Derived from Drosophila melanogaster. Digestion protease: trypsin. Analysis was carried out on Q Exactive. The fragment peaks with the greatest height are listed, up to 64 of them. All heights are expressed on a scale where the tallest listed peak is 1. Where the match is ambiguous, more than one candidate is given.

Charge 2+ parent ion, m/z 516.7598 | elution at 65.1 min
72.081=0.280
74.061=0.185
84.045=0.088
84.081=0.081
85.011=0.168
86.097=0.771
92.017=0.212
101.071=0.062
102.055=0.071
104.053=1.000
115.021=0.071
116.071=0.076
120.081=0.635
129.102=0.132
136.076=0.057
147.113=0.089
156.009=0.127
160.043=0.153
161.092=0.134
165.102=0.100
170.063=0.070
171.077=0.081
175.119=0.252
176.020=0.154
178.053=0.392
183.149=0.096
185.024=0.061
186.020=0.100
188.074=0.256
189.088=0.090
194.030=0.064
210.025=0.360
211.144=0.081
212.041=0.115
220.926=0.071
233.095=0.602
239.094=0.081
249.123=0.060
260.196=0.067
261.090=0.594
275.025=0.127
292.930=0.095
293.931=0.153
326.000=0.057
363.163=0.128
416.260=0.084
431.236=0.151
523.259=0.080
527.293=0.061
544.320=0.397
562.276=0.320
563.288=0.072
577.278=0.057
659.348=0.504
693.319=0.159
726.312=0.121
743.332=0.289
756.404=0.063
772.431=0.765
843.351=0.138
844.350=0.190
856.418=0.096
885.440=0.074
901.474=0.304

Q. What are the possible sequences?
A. {"MEIDQQLR": 0.99}

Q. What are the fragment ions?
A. 84.05 (imm E-H2O), 86.10 (imm L/I), 101.07 (imm Q), 102.06 (imm E), 104.05 (imm M), 175.12 (y1), 233.10 (a2), 261.09 (b2), 416.26 (y3), 527.29 (y4-NH3), 544.32 (y4), 659.35 (y5), 772.43 (y6), 901.47 (y7)